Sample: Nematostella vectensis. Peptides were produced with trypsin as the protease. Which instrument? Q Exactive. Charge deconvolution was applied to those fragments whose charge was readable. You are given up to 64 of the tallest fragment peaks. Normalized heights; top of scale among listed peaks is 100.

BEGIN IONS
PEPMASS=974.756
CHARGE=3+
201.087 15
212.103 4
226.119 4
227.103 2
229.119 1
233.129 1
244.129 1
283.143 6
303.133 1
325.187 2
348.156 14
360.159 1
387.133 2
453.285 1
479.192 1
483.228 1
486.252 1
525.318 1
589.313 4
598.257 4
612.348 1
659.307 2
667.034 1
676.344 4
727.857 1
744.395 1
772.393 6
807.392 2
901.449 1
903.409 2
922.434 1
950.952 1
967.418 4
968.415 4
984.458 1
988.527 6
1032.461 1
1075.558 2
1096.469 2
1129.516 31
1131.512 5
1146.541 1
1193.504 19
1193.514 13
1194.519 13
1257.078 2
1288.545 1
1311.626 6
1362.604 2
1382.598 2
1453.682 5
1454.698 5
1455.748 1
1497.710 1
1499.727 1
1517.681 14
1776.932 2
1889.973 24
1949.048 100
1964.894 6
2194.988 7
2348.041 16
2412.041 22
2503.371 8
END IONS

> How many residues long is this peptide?
Residues: 25.

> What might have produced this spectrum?
AEFYGC(+57.02)TEGFDKPNIPEC(+57.02)MSPM(+15.99)GLR
Probability correct: 98%

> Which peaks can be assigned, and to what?
b(2): 201.09
int. PNI: 325.19
b(3): 348.16
int. PEC(+57.02): 387.13
int. KPNI: 453.29
y(5)-CH4SO: 525.32
y(5): 589.31
y(6)-CH4SO: 612.35
y(6): 676.34
y(7): 807.39
y(8): 967.42
y(8) isotope: 968.42
y(9)-CH4SO: 1032.46
y(9): 1096.47
y(10)-CH4SO: 1129.52
y(10): 1193.51
y(10) isotope: 1194.52
y(13): 1517.68
y(17): 1964.89
y(19): 2194.99
y(21)-CH4SO: 2348.04
y(21): 2412.04

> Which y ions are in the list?
y5, y6, y7, y8, y9, y10, y13, y17, y19 and y21.

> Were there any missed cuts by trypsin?
None present.

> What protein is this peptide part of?
Uncharacterized protein (NEMVEDRAFT_v1g247592, A7SV43), residues 474 to 498; it is shared, with other genes numbering 1.

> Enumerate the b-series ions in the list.
b2 and b3.